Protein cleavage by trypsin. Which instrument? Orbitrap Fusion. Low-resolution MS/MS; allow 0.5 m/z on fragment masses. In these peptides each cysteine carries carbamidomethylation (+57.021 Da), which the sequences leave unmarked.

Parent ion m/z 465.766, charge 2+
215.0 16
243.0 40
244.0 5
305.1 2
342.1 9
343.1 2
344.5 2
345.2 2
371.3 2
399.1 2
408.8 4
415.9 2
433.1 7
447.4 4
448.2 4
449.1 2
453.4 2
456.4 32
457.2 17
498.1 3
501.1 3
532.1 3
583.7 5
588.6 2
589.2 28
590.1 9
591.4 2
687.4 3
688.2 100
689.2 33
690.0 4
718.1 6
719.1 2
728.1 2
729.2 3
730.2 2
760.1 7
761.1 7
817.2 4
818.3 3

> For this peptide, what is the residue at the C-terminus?
Lysine (K)

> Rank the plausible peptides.
IEVGVQTGK
P(correct): 0.99

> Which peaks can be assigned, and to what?
305.1 = y3 +TGK | 433.1 = y4 +Q | 532.1 = y5 +V | 589.2 = y6 +G | 688.2 = y7 +V | 344.5 = y7^2+ | 817.2 = y8 +E | 243.0 = b2 +IE | 342.1 = b3 +V | 399.1 = b4 +G | 498.1 = b5 +V | 215.0 = a2 | 456.4 = prec-18^2+ | 590.1 = y6 13C | 689.2 = y7 13C | 818.3 = y8 13C

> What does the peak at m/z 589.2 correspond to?
The peak at m/z 589.2 is y6: the last 6 residues (GVQTGK), charge 1+.

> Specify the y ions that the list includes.
y3, y4, y5, y6, y7 and y8.

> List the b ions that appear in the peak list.
b2, b3, b4 and b5.

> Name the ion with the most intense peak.
Peak m/z 688.2 -> y7: the last 7 residues (VGVQTGK), charge 1+.